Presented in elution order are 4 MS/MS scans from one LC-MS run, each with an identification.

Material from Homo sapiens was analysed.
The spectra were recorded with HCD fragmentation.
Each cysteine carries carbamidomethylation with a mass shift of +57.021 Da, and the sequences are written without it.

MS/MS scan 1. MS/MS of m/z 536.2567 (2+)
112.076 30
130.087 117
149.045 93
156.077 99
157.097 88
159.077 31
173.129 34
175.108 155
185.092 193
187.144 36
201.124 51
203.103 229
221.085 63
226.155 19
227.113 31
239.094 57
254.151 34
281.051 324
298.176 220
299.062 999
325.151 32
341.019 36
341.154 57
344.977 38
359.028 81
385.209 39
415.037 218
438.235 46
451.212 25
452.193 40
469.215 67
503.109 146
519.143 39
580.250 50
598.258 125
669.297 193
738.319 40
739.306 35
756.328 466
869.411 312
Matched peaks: y1+ +H = 156.077, y2+ +A = 227.113, y3+ +N = 341.154, y4+ +Q = 469.215, y5+ +E = 598.258, y6+ +A = 669.297, y7+ +S = 756.328, y8+ +L = 869.411, b2+ +TT = 203.103, y4-NH3+ = 452.193, y5-H2O+ = 580.250, y7-H2O+ = 738.319, y7-NH3+ = 739.306, b2-H2O+ = 185.092, b3-H2O+ = 298.176, b4-H2O+ = 385.209, a2+ = 175.108, int. SA = 159.077, int. LS-CO = 173.129, int. LS = 201.124
Best candidate: TTLSAEQNAH (near certain)
Source protein: Putative ribosome-binding factor A, mitochondrial (RBFA, Q8N0V3)
Location: 142-151
Residues whose order the peaks leave open: none

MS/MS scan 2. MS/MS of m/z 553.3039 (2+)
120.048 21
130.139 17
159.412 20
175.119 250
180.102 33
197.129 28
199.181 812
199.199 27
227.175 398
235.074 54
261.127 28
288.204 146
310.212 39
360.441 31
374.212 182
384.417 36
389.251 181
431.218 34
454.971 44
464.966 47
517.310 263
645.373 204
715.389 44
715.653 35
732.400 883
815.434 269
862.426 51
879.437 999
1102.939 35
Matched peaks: y1+ +R = 175.119, y2+ +L = 288.204, y3+ +T = 389.251, y4+ +Q = 517.310, y5+ +Q = 645.373, y6+ +S = 732.400, y7+ +M[Oxidation] = 879.437, b2+ +LL = 227.175, b3+ +M[Oxidation] = 374.212, y7-CH4SO+ = 815.434, y7-H2O++ = 431.218, b3-CH4SO+ = 310.212, a2+ = 199.181, int. M[Oxidation]S = 235.074, int. LM[Oxidation] = 261.127
Best candidate: LLM[Oxidation]SQQTLR (near certain)
Source protein: Putative ribosome-binding factor A, mitochondrial (RBFA, Q8N0V3)
Location: 166-174
Residues whose order the peaks leave open: none

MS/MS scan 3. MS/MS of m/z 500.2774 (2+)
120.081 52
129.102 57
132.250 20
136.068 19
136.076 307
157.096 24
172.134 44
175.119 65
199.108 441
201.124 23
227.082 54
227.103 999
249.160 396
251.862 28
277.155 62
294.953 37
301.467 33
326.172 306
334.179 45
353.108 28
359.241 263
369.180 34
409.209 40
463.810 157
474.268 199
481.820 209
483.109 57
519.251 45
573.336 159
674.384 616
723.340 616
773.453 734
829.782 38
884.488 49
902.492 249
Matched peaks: y1+ +R = 175.119, y3+ +AL = 359.241, y4+ +D = 474.268, y5+ +V = 573.336, y6+ +T = 674.384, y7+ +V = 773.453, y8+ +E = 902.492, b2+ +PE = 227.103, b3+ +V = 326.172, y8-H2O+ = 884.488, b4-H2O+ = 409.209, a2+ = 199.108, int. VT = 201.124
Best candidate: PEVTVDALR (near certain)
Source protein: E3 ubiquitin-protein ligase HECTD3 (HECTD3, Q5T447)
Location: 747-755
Residues whose order the peaks leave open: A7-L8

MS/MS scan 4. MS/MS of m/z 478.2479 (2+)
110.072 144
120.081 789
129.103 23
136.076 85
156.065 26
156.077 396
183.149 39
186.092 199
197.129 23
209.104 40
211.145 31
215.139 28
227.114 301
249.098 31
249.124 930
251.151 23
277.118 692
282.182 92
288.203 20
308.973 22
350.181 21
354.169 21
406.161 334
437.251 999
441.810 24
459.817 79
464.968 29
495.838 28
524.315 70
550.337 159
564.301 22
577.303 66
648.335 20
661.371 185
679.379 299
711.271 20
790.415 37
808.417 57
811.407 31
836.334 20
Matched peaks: y1+ +H = 156.077, y2+ +A = 227.114, y4+ +PI = 437.251, y5+ +I = 550.337, y6+ +E = 679.379, y7+ +E = 808.417, b2+ +FE = 277.118, b3+ +E = 406.161, y2-H2O+ = 209.104, y6-H2O+ = 661.371, y7-H2O+ = 790.415, a2+ = 249.124, int. IP-CO = 183.149, int. IP = 211.145, int. PIA = 282.182, imm. H = 110.072, imm. F = 120.081
Best candidate: FEEIPIAH (near certain)
Source protein: Small ribosomal subunit protein uS11m (MRPS11, P82912)
Location: 80-87
Residues whose order the peaks leave open: P5-I6